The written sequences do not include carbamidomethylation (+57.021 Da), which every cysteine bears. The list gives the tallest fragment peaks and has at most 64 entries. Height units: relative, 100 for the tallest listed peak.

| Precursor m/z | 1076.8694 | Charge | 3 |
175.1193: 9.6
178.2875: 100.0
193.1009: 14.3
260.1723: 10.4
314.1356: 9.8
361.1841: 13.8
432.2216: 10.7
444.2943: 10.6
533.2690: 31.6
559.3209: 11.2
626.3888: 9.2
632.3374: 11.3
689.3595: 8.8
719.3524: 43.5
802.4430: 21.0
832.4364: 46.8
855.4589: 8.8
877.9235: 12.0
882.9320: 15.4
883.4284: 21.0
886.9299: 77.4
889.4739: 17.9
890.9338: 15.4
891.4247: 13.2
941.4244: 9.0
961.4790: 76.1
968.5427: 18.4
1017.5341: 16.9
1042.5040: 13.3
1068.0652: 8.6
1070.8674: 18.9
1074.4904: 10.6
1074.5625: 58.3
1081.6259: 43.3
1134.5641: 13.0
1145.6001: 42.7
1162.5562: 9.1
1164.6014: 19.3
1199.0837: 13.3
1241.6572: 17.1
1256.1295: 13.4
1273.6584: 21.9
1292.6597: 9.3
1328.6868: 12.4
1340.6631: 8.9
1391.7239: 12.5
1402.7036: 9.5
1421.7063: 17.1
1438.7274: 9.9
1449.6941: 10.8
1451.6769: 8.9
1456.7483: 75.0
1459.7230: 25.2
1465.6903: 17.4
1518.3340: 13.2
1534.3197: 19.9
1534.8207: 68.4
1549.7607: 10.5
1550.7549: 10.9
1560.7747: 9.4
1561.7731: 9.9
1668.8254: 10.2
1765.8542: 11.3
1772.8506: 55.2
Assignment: KLGVDIDNLLCSQPDTGEQALEICDALAR[Methyl], probability 55%; or KLGVDIDNLLCSQPDTGEQALEICD[Methyl]ALAR, probability 25%
These differ only in where the modification sits.
Observed mass: 3227.586 Da
Fragment annotation for the leading candidate:
* 886.9299 = y_16++
* 961.4790 = y_8
* 1456.7483 = b_13
* 1074.5625 = y_9
* 1772.8506 = y_16
* 832.4364 = y_7
* 719.3524 = y_6
* 1081.6259 = b_10
* 1145.6001 = y_10
* 1459.7230 = y_13
* 1273.6584 = y_11
* 1070.8674 = parent-H2O+++
* 968.5427 = b_9
* 1465.6903 = y_26++
* 1241.6572 = b_11
* 1199.0837 = b_22++
* 1042.5040 = b_19++
* 1134.5641 = b_21++
* 1328.6868 = b_12
* 877.9235 = y_16-H2O++
* 559.3209 = y_5
* 1550.7549 = y_28++
* 444.2943 = y_4
* 1074.4904 = y_19++
* 260.1723 = y_2
* 1668.8254 = b_15
* 1438.7274 = b_13-H2O
* 1561.7731 = y_14 isotope
* 314.1356 = internal PDT
* 1402.7036 = y_12
* 1560.7747 = y_14
* 626.3888 = b_6
* 855.4589 = b_8

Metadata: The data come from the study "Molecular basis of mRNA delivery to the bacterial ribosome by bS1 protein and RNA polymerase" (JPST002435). Sample: Escherichia coli. Sample details: fraction: peptide SEC fraction 6. Enzyme used for proteolysis: trypsin. MS instrument: Orbitrap Fusion Lumos | fragmentation: HCD.